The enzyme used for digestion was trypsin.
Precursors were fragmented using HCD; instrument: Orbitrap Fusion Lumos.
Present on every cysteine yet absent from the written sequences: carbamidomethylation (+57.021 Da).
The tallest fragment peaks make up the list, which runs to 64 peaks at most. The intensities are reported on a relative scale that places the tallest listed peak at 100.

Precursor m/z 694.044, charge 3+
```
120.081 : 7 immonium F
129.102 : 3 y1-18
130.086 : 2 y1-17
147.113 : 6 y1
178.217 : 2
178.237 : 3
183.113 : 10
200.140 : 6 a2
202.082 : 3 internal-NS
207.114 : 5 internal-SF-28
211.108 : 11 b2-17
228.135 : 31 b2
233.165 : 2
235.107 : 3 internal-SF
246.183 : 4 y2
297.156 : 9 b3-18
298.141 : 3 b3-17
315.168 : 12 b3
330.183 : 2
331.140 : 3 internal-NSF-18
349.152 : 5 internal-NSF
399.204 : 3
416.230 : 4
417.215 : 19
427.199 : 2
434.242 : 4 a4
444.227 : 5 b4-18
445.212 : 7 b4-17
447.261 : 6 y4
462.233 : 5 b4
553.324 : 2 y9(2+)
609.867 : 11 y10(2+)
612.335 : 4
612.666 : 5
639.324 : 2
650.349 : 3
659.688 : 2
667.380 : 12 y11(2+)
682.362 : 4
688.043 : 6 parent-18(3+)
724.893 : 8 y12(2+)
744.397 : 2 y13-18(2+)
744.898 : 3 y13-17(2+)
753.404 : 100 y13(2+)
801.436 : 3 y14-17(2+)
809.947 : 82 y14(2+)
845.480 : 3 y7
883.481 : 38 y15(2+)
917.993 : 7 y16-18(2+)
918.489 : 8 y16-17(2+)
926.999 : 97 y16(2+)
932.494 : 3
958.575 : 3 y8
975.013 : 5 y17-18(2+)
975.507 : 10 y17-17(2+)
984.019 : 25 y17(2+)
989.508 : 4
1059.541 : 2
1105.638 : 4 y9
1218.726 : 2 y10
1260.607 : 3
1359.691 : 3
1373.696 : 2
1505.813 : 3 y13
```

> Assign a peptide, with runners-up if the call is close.
LNSFLGDDIFLREISNVK
Reliability: confident, 99%

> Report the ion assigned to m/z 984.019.
m/z 984.019 represents y17(2+), namely the last 17 residues (NSFLGDDIFLREISNVK), charge 2+.

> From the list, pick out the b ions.
b2, b3 and b4.

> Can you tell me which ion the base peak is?
m/z 753.404 represents y13(2+), namely the last 13 residues (GDDIFLREISNVK), charge 2+.

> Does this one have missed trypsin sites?
Cleavage was missed after R12, for a total of 1.